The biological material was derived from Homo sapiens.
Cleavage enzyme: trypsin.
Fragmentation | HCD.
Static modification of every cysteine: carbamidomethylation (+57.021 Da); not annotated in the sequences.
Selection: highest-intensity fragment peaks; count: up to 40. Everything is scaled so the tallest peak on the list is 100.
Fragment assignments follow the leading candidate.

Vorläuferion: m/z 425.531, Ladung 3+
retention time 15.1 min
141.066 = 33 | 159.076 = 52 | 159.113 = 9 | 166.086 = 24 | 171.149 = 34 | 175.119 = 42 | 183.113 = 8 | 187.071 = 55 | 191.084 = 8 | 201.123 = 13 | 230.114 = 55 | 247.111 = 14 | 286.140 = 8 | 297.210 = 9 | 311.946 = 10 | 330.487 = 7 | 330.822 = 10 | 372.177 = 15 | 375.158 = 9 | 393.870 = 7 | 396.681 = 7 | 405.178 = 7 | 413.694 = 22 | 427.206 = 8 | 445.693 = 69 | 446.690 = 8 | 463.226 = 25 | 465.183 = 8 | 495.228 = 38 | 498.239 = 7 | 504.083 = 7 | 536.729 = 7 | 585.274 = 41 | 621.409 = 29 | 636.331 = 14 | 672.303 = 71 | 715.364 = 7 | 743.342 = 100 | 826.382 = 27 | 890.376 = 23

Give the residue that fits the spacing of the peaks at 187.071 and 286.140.
That is a gap of 99.069, so it matches valine (V) (residue mass 99.068).

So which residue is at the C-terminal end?
That is arginine (R).

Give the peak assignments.
a2 159.076, y1 175.119, b2 187.071, int VM[Oxidation] 247.111, b3 286.140, y9^3 330.487, y7^2 372.177, int VM[Oxidation]AS 405.178, y8-CH4SO^2 413.694, y3 427.206, y8^2 445.693, y9-CH4SO^2 463.226, y9^2 495.228, y4 498.239, y5 585.274, y6 672.303, y7 743.342, y8-CH4SO 826.382, y8 890.376

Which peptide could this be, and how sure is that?
1. GEVVM[Oxidation]ASSAHDR (almost certain)